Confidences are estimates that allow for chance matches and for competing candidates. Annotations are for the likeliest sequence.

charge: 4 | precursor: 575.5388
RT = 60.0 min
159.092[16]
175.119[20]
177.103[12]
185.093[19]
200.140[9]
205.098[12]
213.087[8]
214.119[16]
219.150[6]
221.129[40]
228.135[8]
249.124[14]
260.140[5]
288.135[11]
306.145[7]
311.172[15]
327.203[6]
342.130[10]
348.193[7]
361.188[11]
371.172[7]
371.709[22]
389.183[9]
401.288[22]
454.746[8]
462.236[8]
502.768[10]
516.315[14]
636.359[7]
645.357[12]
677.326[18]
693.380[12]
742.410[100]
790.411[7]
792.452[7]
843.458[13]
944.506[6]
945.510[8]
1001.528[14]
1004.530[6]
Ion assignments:
175.12  y1
636.36  y5
693.38  y6
792.45  y7
1004.53  y9
502.77  y9++
677.33  b5
790.41  b6
159.09  imm W
Hits:
#1 YDRLEIWDGFPDVGPH[Carbamidomethyl]IGR (0.35)
Measured neutral mass: 2298.126 Da

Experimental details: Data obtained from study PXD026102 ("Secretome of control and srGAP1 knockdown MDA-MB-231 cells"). Species: Homo sapiens. The sample: strain: MDA-MB-231; material: conditioned medium (secretome); health: breast cancer; time: 48 h conditioning. Digestion: trypsin. The spectra were recorded on Q Exactive HF.